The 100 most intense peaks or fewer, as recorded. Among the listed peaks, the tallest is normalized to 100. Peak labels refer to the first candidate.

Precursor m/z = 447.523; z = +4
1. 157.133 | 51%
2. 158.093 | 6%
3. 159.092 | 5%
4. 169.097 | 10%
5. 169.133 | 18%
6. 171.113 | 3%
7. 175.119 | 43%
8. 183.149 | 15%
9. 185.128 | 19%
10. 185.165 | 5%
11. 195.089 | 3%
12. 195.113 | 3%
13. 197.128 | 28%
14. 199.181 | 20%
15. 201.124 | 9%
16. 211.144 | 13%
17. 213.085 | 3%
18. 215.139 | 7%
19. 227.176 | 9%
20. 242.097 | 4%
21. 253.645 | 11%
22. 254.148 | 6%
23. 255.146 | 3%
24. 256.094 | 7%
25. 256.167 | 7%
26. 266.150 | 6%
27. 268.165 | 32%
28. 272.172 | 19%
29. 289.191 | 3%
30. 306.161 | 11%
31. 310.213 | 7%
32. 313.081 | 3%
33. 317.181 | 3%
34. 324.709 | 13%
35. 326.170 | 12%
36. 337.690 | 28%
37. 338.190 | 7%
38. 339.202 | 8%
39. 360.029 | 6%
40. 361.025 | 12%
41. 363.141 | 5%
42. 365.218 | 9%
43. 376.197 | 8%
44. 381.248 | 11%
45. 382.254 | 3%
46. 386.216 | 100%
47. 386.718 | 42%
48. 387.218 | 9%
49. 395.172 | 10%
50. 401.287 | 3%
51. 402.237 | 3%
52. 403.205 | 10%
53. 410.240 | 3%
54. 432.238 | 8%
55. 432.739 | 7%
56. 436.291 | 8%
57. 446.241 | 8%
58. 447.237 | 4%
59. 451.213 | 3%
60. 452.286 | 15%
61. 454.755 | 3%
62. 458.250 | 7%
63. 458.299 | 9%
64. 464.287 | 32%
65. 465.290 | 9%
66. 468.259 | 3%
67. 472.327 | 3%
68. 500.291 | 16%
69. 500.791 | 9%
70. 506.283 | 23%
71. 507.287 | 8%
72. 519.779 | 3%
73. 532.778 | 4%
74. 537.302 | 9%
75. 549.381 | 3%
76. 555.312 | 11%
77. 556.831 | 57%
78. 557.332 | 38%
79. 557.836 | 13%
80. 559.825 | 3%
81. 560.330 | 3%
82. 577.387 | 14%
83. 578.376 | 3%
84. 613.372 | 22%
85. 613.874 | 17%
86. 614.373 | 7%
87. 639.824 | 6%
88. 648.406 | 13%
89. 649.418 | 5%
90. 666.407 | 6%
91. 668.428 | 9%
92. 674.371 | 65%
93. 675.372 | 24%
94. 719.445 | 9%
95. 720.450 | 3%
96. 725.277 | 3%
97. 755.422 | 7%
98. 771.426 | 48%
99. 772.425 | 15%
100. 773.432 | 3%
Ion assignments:
y1: 175.119
y2: 272.172
y4: 506.283
y4++: 253.645
y6: 674.371
y6++: 337.690
y7: 771.426
y7++: 386.216
b2: 185.128
b4: 381.248
b5: 452.286
b7: 648.406
y1-NH3: 158.093
y2-NH3: 255.146
a2: 157.133
internal AP: 169.097
internal PV-CO: 169.133
internal VA: 171.113
internal IP-CO: 183.149
internal PP: 195.113
internal PV: 197.128
internal IP: 211.144
internal IAA: 256.167
internal PPA: 266.150
internal PVA: 268.165
internal IPV: 310.213
internal PVAP: 365.218
internal PAPH: 403.205
internal PVAPV: 464.287
y4++ isotope: 254.148
y6++ isotope: 338.190
b4 isotope: 382.254
y7++ isotope: 386.718
y7++ 2nd isotope: 387.218
internal PVAPV isotope: 465.290
y4 isotope: 507.287
y6 isotope: 675.372
y7 isotope: 772.425
y7 2nd isotope: 773.432
Likeliest peptide: AIPVAPVIAALPPAPHPR (prob. 0.99)
Modifications: none; Formula: C85H139N23O19; Calculated mass: 1786.0618 Da; Explained intensity: 60%; Organism: Ruegeria pomeroyi

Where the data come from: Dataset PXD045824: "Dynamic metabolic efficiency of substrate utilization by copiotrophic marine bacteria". Species in the dataset: Alteromonas macleodii and Ruegeria pomeroyi DSS-3. Experimental condition: strain: DSS-3; material: cells; medium: glucose + acetate. The digest was prepared with trypsin. Mass spectrometer used: Orbitrap Fusion.